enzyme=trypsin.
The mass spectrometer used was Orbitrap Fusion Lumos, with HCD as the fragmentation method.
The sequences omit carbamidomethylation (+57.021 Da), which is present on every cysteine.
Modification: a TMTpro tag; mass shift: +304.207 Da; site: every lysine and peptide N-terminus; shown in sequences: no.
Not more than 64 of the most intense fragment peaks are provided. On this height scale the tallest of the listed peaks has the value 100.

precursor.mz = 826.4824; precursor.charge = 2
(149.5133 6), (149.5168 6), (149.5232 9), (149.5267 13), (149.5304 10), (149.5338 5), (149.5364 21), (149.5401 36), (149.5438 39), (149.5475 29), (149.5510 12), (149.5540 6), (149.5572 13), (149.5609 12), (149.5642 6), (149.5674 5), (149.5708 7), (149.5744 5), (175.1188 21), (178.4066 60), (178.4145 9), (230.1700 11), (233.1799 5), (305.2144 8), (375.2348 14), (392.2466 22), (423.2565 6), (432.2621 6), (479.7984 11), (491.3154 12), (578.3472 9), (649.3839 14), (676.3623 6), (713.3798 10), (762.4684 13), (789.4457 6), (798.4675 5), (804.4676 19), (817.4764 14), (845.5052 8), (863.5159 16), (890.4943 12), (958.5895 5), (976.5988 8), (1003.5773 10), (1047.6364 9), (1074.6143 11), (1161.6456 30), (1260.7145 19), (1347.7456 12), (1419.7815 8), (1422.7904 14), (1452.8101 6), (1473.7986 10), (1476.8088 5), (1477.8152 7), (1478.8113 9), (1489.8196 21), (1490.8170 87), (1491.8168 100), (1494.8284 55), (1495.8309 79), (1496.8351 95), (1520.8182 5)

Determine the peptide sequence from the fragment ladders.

Charge 2+ and m/z 826.4824 put the neutral mass of the precursor at 1650.950 Da.

y ions: C-terminus first, starting mass water plus a proton (19.018):
y1 175.1188: +156.1010 = R
y3 375.2348: +200.1160 = a gap consistent with L/I + S, or T + V
y 676.3623: +301.1275 = a gap of unknown composition
y 789.4457: +113.0834 = L/I
y 890.4943: +101.0486 = T
y 1003.5773: +113.0830 = L/I
y 1074.6143: +71.0370 = A
y 1161.6456: +87.0313 = S
y 1260.7145: +99.0689 = V
From the final y ion to the whole peptide (MH+): 391.24 = S with the terminal +304.21

Series: b; read from: N-terminus; start: a proton (1.007):
b1 392.2466: +391.2393 = S with the terminal +304.21
b2 491.3154: +99.0688 = V
b3 578.3472: +87.0318 = S
b4 649.3839: +71.0367 = A
b5 762.4684: +113.0845 = L/I
b6 863.5159: +101.0475 = T
b7 976.5988: +113.0829 = L/I
b8 1047.6364: +71.0376 = A

b 1047.6364 plus y 375.2348 differs from the neutral mass plus two protons by 230.09 = a gap consistent with E + T, or M + V

Result: SVSALTLA[gap 230.09][gap 200.1160]R, incomplete where a mass is shown. Leu and Ile weigh the same, so both are written L.

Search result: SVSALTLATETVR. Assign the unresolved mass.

230.09 Da is TE, whose residues add up to 230.090.
200.1160 Da is TV, whose residues add up to 200.116.
Whole peptide: calculated 1650.948 Da, measured 1650.950.

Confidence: 99%
Peak annotations: y1 (175.1188), intact tag (305.2144), y3 (375.2348), b1 (392.2466), b2 (491.3154), b3 (578.3472), b4 (649.3839), y6 (676.3623), b5 (762.4684), y7 (789.4457), p-H2O^2 (817.4764), b6-H2O (845.5052), b6 (863.5159), y8 (890.4943), b7-H2O (958.5895), b7 (976.5988), y9 (1003.5773), b8 (1047.6364), y10 (1074.6143), y11 (1161.6456), y12 (1260.7145)